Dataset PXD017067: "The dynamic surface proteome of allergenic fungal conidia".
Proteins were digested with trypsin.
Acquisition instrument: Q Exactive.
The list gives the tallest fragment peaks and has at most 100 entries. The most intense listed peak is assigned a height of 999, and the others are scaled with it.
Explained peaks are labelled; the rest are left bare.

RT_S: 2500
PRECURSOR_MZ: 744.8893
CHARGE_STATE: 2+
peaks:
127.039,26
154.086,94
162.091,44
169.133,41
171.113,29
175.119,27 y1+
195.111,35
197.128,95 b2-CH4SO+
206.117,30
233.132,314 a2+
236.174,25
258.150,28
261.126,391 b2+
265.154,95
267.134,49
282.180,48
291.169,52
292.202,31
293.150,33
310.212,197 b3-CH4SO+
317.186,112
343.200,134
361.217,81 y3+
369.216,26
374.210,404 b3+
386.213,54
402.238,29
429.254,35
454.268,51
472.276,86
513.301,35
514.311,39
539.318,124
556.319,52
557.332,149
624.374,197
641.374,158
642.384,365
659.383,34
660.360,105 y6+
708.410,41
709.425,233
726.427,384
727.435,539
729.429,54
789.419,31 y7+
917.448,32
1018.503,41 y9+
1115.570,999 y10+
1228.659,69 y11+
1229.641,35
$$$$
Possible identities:
- M[+15.9949]LLPTQEAVESVR (99%)
Modified residues: oxidation on M1
Monoisotopic mass: 1487.7654 Da
Precursor error: -0.9 ppm
From protein: Tripeptidyl-peptidase sed2 (sed2, Q70J59)
Residues: 91-103
Order not shown by the fragments: M1-L2, T5-Q6, A8-E10, S11-V12